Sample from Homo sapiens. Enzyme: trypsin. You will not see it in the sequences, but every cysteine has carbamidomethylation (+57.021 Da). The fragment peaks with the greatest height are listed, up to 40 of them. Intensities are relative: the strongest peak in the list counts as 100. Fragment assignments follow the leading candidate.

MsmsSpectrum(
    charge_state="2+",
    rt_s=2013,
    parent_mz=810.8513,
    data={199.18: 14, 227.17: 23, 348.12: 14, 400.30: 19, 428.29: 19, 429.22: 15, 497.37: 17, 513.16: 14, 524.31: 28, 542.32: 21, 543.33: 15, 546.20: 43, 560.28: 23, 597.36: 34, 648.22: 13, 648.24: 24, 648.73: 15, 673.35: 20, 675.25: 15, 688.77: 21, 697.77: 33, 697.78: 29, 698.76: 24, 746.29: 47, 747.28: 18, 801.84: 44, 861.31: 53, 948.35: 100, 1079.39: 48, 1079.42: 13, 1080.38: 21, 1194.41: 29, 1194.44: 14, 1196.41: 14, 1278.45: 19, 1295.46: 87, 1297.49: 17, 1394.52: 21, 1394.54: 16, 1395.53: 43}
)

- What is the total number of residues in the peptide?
  Length: 13 residues.

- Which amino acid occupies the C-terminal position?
  Residue: arginine (R).

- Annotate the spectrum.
  m/z 199.18: a2
m/z 227.17: b2
m/z 348.12: internal-TDM
m/z 524.31: b5-H2O
m/z 542.32: b5
m/z 546.20: y3
m/z 648.24: y10^2
m/z 673.35: b6
m/z 675.25: y4
m/z 688.77: y11-H2O^2
m/z 697.77: y11^2
m/z 746.29: y5
m/z 801.84: precursor-H2O^2
m/z 861.31: y6
m/z 948.35: y7
m/z 1079.39: y8
m/z 1194.41: y9
m/z 1278.45: y10-NH3
m/z 1295.46: y10
m/z 1394.54: y11

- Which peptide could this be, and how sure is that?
  LLVTDMSDAEQY[Phospho]R, high, 99%

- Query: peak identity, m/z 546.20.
  m/z 546.20: y3, the last 3 residues (QYR), charge 1+.

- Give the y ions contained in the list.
  y3, y4, y5, y6, y7, y8, y9, y10 and y11.

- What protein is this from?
  Histone acetyltransferase type B catalytic subunit (HAT1, O14929), residues 337 to 349.